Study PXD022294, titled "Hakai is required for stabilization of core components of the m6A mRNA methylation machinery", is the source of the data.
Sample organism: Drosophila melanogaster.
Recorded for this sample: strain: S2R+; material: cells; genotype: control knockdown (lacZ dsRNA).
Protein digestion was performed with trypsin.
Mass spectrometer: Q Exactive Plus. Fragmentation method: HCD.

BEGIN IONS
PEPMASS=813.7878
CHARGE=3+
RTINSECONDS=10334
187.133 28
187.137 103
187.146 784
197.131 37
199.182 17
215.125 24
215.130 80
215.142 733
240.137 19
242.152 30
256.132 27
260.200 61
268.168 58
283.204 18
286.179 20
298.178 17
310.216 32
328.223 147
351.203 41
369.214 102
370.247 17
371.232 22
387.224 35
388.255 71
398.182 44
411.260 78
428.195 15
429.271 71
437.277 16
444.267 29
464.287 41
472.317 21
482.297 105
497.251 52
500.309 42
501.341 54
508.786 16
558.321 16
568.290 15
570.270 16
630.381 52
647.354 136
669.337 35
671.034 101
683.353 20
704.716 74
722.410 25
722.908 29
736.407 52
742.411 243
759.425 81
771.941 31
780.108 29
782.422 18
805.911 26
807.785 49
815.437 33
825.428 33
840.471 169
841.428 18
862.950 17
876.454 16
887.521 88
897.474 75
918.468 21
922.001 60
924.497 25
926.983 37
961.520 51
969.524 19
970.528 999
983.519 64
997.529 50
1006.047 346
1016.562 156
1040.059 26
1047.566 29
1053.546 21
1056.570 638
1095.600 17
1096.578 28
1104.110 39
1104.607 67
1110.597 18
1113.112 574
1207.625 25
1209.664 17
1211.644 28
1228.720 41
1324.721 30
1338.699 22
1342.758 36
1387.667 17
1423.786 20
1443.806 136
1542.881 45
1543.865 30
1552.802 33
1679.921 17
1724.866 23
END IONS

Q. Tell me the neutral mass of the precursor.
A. The calculation (m/z − 1.00728) × 3 returns 2438.342 Da.

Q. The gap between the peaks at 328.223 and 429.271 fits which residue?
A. Spacing 101.048 -> threonine (T), residue mass 101.048.

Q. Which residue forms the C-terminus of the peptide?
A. Lysine, K.

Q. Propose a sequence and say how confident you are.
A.
* TLLTAPYHVTNLVEKEEIQLK [0.99]

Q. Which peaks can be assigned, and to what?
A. 187.15 is a2; 197.13 is b2-H2O; 215.14 is b2; 242.15 is IQ internal; 260.20 is y2; 310.22 is b3-H2O; 328.22 is b3; 370.25 is y3-H2O; 371.23 is y3-NH3; 388.26 is y3; 398.18 is PYH internal; 411.26 is b4-H2O; 429.27 is b4; 444.27 is y7²⁺; 472.32 is a5; 482.30 is b5-H2O; 497.25 is PYHV internal; 500.31 is b5; 501.34 is y4; 508.79 is y8²⁺; 558.32 is y9²⁺; 630.38 is y5; 704.72 is y18³⁺; 722.41 is y12²⁺; 722.91 is y12²⁺ iso1; 742.41 is b7-H2O; 759.43 is y6; 771.94 is y13²⁺; 780.11 is y20³⁺; 807.79 is precursor-H2O³⁺; 840.47 is y14²⁺; 887.52 is y7; 922.00 is y15²⁺; 961.52 is y16-H2O²⁺; 970.53 is y16²⁺; 997.53 is y17-NH3²⁺; 1006.05 is y17²⁺; 1016.56 is y8; 1047.57 is y18-H2O²⁺; 1056.57 is y18²⁺; 1104.11 is y19-H2O²⁺; 1104.61 is y19-NH3²⁺; 1113.11 is y19²⁺; 1211.64 is b11; 1228.72 is y10; 1324.72 is b12; 1342.76 is y11; 1423.79 is b13; 1443.81 is y12; 1542.88 is y13; 1679.92 is y14